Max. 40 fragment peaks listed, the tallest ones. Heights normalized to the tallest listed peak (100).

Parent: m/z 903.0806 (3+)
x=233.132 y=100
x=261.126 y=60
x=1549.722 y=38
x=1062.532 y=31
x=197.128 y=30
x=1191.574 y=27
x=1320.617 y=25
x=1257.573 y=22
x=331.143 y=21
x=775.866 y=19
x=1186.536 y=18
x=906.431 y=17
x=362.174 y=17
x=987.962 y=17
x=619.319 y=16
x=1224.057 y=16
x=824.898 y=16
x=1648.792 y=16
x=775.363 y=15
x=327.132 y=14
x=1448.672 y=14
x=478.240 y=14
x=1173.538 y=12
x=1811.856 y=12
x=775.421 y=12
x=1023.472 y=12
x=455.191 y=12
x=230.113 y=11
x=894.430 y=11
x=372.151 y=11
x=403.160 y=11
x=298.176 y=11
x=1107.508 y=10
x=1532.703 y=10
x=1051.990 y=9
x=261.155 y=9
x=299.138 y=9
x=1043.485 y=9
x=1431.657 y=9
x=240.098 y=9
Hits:
1. M(+15.99)LTDQQYYVTQEEGTERPFNNK (99%)
Formula: C116H175N31O42S
Calculated mass: 2706.2232 Da
Explained intensity: 82%
Fragment annotation: 197.128 b2-CH4SO | 230.113 int. TQ | 233.132 a2 | 261.126 b2 | 261.155 y2 | 298.176 b3-CH4SO | 299.138 int. YY-CO | 327.132 int. YY | 362.174 b3 | 372.151 int. DQQ | 455.191 int. QYY | 619.319 y5 | 775.363 y13^2+ | 775.421 y6 | 775.866 y13^2+ iso1 | 824.898 y14^2+ | 906.431 y15^2+ | 987.962 y16^2+ | 1043.485 y17-NH3^2+ | 1051.990 y17^2+ | 1062.532 y9 | 1107.508 y18-NH3^2+ | 1173.538 y19^2+ | 1191.574 y10 | 1320.617 y11 | 1431.657 y12-NH3 | 1448.672 y12 | 1532.703 y13-NH3 | 1549.722 y13 | 1648.792 y14 | 1811.856 y15

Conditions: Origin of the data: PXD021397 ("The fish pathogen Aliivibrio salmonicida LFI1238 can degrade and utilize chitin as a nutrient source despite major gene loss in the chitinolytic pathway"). The biological source of the sample is Aliivibrio salmonicida LFI1238. Recorded for this sample: strain: LFI1238; medium: minimal medium with 1% beta-chitin as sole carbon source; time: mid-exponential phase. Digestion enzyme: trypsin. Instrument: Q Exactive, HCD.